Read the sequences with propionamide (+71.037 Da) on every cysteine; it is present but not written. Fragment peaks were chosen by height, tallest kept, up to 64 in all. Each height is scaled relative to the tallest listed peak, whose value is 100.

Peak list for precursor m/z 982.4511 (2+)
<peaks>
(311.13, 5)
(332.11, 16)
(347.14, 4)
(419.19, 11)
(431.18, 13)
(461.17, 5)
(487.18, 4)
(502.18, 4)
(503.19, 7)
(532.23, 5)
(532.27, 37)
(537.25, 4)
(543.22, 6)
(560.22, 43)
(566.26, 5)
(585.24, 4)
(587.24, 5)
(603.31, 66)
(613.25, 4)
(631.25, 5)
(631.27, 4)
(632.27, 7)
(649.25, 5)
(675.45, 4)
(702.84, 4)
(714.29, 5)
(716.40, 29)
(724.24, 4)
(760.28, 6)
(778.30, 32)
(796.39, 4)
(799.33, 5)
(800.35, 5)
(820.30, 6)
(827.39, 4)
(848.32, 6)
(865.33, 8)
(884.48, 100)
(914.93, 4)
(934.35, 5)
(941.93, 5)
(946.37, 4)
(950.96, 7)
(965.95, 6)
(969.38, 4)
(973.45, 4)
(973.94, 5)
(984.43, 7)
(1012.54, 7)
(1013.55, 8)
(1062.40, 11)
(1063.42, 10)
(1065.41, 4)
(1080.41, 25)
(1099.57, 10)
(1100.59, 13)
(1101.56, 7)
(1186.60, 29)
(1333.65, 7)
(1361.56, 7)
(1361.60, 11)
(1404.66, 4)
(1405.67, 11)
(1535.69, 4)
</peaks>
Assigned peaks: y3+ (419.19); y4+ (532.27); y5+ (603.31); y6+ (716.40); y8+ (884.48); y9+ (1012.54); y10+ (1099.57); y11+ (1186.60); y12+ (1333.65); y13+ (1404.66); y13++ (702.84); b3+ (332.11); b4+ (431.18); b5+ (560.22); b6+ (631.25); b7+ (778.30); b8+ (865.33); b10+ (1080.41); b13+ (1361.60); b6-H2O+ (613.25); b7-CH4SO+ (714.29); b7-H2O+ (760.28); b9-H2O+ (934.35); b10-H2O+ (1062.40); precursor-H2O++ (973.45); precursor-NH3++ (973.94); y9+ M+1 (1013.55)
Likeliest peptide: TDDVEAM[+15.9949]SSQPALALDER (0.99)
Calculated monoisotopic mass: 1962.8841 Da
Bond coverage: 12 of 17
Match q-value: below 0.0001
Protein match: Microtubule-associated protein 1B (MAP1B, P46821)
Neutral mass: 1962.888 Da
Residues whose order the peaks leave open: T1-D3, P11-A12, D16-R18

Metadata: Sample from Homo sapiens. Sample conditions: material: cerebral cortex; clinical group: chronic traumatic encephalopathy; extract: sarkosyl-insoluble fraction. Protease used: trypsin. Instrument of acquisition: timsTOF Pro.